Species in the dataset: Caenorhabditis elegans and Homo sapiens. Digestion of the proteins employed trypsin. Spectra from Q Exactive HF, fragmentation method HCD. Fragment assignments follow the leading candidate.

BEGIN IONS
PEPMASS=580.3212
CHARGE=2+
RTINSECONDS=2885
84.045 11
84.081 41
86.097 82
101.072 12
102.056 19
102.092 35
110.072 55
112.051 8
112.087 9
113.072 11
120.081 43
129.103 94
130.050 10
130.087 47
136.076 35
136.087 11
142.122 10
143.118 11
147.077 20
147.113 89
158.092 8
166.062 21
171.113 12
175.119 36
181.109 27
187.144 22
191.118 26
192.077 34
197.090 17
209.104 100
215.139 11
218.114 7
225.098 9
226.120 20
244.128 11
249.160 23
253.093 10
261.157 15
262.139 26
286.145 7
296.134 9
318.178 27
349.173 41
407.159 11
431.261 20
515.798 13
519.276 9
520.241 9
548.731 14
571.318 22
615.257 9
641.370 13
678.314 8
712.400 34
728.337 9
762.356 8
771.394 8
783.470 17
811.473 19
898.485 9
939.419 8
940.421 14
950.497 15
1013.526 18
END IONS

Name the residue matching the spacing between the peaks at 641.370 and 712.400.
A gap of 71.030 fits alanine (A), residue mass 71.037.

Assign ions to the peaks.
147.113 = y1, 262.139 = y2, 349.173 = y3, 519.276 = y5, 515.798 = y9++, 641.370 = b5, 712.400 = b6, 811.473 = b7, 1013.526 = b9, 129.103 = y1-H2O, 130.087 = y1-NH3, 244.128 = y2-H2O, 102.056 = a1, 783.470 = a7, 571.318 = p-H2O++, 84.045 = immonium E-H2O, 84.081 = immonium K-NH3, 86.097 = immonium L/I, 112.087 = immonium R-NH3

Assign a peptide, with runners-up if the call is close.
ERELLAVSDK
Posterior probability: 99%
Competing matches: none found